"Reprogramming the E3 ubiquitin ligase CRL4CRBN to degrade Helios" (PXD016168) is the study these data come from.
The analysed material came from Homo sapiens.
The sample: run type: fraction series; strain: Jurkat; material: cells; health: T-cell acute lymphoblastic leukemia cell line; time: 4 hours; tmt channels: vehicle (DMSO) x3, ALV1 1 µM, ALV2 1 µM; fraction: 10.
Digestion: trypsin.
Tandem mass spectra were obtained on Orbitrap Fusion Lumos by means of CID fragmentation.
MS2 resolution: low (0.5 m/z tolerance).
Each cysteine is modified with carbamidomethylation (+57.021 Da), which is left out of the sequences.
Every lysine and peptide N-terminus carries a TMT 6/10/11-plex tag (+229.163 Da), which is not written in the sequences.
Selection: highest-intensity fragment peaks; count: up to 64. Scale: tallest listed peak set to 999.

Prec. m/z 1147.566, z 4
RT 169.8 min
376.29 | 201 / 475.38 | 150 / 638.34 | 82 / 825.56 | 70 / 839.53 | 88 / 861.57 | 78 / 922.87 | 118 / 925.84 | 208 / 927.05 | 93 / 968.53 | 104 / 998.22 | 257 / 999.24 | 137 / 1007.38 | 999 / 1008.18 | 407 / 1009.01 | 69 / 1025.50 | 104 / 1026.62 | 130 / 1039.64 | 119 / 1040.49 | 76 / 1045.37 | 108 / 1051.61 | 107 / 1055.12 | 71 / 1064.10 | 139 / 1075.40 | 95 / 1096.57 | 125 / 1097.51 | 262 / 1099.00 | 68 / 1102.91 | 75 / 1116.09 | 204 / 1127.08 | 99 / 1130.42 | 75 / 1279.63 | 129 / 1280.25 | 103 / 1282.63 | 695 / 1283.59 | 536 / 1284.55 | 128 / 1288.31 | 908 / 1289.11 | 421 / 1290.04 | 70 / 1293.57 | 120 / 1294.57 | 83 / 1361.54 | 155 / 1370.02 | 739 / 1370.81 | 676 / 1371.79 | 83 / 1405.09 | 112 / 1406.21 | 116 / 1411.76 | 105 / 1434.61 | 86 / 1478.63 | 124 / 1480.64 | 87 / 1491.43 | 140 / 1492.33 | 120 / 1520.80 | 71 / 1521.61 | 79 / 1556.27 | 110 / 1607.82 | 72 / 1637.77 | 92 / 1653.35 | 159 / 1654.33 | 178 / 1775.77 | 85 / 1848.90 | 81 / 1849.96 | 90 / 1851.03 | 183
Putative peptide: QPPGSEEAAGEPVQN[Deamidated]GAPEEEQLPPESSYSLLAENSYVK (0.65); or QPPGSEEAAGEPVQ[Deamidated]NGAPEEEQLPPESSYSLLAENSYVK (0.05)
The peaks do not settle the modification site.
Ion assignments (top candidate): 1007.38 [y16^2+ or b8-H2O]; 1288.31 [b23^2+]; 1370.02 [y22^2+]; 1282.63 [b11]; 1283.59 [b11 isotope]; 376.29 [y1]; 1653.35 [y28^2+]; 1361.54 [b12-H2O or y22-NH3^2+]; 475.38 [y2]; 1491.43 [y25^2+]; 1096.57 [b9]; 1478.63 [b13]; 1039.64 [y7]; 1405.09 [y23^2+]; 1025.50 [b8]; 968.53 [y6]; 839.53 [y5]; 638.34 [y3]; 861.57 [b15^2+]; 1040.49 [y7 isotope]; 1102.91 [b20^2+]; 825.56 [b6]